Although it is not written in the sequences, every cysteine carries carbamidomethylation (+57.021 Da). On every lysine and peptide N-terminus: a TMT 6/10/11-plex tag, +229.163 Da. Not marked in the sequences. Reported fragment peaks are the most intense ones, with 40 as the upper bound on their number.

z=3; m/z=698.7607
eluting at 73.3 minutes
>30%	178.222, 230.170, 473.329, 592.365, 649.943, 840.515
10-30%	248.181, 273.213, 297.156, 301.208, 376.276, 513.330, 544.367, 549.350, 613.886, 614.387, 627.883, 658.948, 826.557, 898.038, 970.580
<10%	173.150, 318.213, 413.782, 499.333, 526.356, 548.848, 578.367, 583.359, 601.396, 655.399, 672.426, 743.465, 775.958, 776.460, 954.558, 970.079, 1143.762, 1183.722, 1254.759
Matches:
1. APAKAQASAPAQAPK (high)
Chemical formula: C85[13C]12H163N22[15N]3O25
Monoisotopic mass: 2093.2566 Da
From protein: Large ribosomal subunit protein eL29 (Rpl29, P47915)
Observed mass: 2093.260 Da
Residues the ladder does not order: P2-K4, A5-Q6
Identified fragments: 230.170 [tag ion], 273.213 [a1], 297.156 [int PAQ], 301.208 [b1], 376.276 [y1], 413.782 [b4^2], 473.329 [y2], 513.330 [b6^2], 526.356 [y3-H2O], 544.367 [y3], 548.848 [b7^2], 549.350 [b7^2 13C], 583.359 [b8-H2O^2], 592.365 [b8^2], 627.883 [b9^2], 655.399 [y4-NH3], 672.426 [y4], 743.465 [y5], 775.958 [b12^2], 776.460 [b12^2 13C], 826.557 [b4], 840.515 [y6], 1183.722 [b8], 1254.759 [b9]

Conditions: This sample is of Mus musculus origin. The proteins were cleaved with trypsin. Which instrument and fragmentation? Orbitrap Fusion Lumos and HCD.